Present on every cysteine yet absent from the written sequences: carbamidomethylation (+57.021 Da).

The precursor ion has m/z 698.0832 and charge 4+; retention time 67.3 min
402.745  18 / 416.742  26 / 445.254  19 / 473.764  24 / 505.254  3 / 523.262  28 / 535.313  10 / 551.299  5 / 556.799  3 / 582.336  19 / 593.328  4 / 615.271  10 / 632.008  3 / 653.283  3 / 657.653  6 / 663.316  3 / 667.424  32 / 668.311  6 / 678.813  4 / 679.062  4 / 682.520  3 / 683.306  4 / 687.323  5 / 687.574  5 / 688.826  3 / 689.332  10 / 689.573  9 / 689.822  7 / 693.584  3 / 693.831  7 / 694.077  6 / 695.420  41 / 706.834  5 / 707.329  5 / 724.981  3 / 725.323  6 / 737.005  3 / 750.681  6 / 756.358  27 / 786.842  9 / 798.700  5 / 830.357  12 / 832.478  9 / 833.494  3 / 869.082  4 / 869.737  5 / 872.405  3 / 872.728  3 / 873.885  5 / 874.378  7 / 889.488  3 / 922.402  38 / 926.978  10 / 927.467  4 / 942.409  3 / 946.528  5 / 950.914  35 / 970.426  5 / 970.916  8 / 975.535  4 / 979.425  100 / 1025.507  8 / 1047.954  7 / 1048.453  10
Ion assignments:
523.262: y(4)
725.323: y(6)
663.316: y(12)^2
706.834: y(13)^2
786.842: y(14)^2
830.357: y(15)^2
873.885: y(16)^2
922.402: y(17)^2
615.271: y(17)^3
950.914: y(18)^2
979.425: y(19)^2
653.283: y(19)^3
1047.954: y(20)^2
869.082: y(25)^3
582.336: b(5)
695.420: b(6)
832.478: b(7)
416.742: b(7)^2
445.254: b(8)^2
946.528: b(9)
473.764: b(9)^2
689.332: b(13)^2
756.358: b(22)^3
872.405: b(25)^3
505.254: y(4)-H2O
942.409: y(18)-NH3^2
970.426: y(19)-H2O^2
970.916: y(19)-NH3^2
556.799: b(11)-H2O^2
667.424: a(6)
693.584: precursor-H2O^4
693.831: precursor-NH3^4
694.077: precursor-NH3^4 M+1
707.329: y(13)^2 M+1
1048.453: y(20)^2 M+1
First choice: [+27.9949]-RVLGQLHGGPSSCSATGTNRSDQYGR
Probability correct: 0.80

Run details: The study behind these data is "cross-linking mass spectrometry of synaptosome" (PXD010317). The biological material was derived from Mus musculus. Experimental condition: run type: fraction series; strain: C57BL/6; material: hippocampus; extract: synaptosome fraction; treatment: DSSO cross-linking; fraction: SCX fraction 18. The protease here was trypsin. Run on LTQ Orbitrap Elite, fragmented with CID.